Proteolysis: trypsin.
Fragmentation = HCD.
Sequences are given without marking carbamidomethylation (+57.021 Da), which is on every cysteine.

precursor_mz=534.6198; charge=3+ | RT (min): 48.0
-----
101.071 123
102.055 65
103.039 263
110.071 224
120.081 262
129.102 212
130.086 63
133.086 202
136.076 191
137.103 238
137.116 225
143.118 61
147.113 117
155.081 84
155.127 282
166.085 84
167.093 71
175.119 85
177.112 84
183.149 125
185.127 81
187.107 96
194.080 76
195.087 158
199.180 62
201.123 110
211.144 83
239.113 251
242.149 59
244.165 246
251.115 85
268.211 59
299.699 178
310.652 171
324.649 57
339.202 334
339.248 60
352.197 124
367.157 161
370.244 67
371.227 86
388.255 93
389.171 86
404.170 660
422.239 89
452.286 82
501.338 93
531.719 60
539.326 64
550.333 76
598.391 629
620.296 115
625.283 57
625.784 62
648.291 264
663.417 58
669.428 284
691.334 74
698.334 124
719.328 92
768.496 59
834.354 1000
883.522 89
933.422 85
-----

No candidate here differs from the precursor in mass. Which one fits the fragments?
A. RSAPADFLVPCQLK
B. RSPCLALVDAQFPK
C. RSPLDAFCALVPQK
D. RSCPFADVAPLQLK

Answer: D, RSCPFADVAPLQLK.

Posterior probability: 0.99
Interpreted peaks: 101.071 = Imm-Q; 120.081 = Imm-F; 129.102 = y1-H2O; 130.086 = y1-NH3; 147.113 = y1; 183.149 = internal PL-CO; 211.144 = internal PL; 242.149 = internal LQ; 251.115 = b4^2; 299.699 = y5^2; 324.649 = b5^2; 339.202 = internal PLQ; 370.244 = y3-H2O; 371.227 = y3-NH3; 388.255 = y3; 404.170 = b3; 452.286 = internal PLQL; 501.338 = y4; 598.391 = y5; 620.296 = a5; 648.291 = b5; 669.428 = y6; 691.334 = a6; 719.328 = b6; 768.496 = y7; 834.354 = b7; 883.522 = y8; 933.422 = b8